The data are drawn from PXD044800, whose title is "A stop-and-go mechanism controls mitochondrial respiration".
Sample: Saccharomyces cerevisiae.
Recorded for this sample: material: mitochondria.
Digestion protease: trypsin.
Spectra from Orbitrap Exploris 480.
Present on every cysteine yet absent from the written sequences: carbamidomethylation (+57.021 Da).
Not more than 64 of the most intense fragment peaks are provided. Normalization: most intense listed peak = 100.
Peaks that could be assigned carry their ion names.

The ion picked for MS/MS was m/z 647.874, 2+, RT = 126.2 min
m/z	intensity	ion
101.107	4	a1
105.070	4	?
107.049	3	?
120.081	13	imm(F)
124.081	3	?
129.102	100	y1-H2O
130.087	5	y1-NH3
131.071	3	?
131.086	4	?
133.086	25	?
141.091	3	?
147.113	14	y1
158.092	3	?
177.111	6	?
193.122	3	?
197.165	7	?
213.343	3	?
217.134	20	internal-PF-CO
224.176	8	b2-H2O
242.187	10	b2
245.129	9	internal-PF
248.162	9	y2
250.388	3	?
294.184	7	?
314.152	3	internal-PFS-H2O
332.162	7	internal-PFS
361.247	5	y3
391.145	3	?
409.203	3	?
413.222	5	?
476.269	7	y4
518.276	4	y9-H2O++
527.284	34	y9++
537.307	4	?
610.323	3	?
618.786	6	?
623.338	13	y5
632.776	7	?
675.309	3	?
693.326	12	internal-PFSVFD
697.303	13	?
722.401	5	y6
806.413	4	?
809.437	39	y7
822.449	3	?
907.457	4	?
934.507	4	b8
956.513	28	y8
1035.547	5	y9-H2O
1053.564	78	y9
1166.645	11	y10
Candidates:
#1 KLPFSVFDLTK [near certain]
PTMs: none
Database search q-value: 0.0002
Source protein: Peroxisomal catalase A (CTA1, P15202)
Location: 288-298
Stretches of unproven order: none